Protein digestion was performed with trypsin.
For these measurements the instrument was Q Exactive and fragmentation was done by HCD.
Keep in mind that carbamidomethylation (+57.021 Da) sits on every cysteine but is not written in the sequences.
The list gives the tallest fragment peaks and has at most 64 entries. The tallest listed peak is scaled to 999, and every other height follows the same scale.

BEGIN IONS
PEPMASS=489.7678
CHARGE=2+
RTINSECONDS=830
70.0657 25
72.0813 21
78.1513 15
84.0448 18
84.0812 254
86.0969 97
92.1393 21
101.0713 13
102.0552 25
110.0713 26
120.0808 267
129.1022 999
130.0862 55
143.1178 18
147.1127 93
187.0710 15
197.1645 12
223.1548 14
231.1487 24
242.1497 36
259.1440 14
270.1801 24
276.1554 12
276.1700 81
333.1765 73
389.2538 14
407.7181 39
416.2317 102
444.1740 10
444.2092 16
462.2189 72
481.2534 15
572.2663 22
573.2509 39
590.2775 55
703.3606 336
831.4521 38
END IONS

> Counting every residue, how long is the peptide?
Its length is 8 residues.

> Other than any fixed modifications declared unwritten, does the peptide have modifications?
No, none.

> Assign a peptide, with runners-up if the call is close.
FKLQEGEK [99%]

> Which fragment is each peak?
m/z 129.1022: y1-H2O
m/z 703.3606: y6
m/z 120.0808: imm(F)
m/z 84.0812: imm(K-NH3)
m/z 416.2317: y7 2+
m/z 86.0969: imm(L/I)
m/z 147.1127: y1
m/z 276.1700: b2
m/z 333.1765: y3
m/z 462.2189: y4
m/z 130.0862: y1-NH3
m/z 590.2775: y5
m/z 407.7181: y7-NH3 2+
m/z 573.2509: y5-NH3
m/z 831.4521: y7
m/z 242.1497: int. LQ
m/z 102.0552: imm(E)
m/z 572.2663: y5-H2O
m/z 84.0448: imm(E-H2O)
m/z 444.2092: y4-H2O
m/z 481.2534: parent-NH3 2+
m/z 187.0710: int. EG
m/z 259.1440: b2-NH3
m/z 389.2538: b3
m/z 101.0713: imm(Q)
m/z 276.1554: y2
m/z 444.1740: int. QEGE

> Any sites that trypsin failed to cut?
After K2; 1 in total.

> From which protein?
Reverse rubrerythrin-1 (rbr3A, C7GAM0), residues 32 to 39.

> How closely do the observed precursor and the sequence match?
The theoretical value, m/z 489.7664, yields a relative error of +2.9 ppm.

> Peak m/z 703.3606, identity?
That's y6 at m/z 703.3606, in other words the last 6 residues (LQEGEK), charge 1+.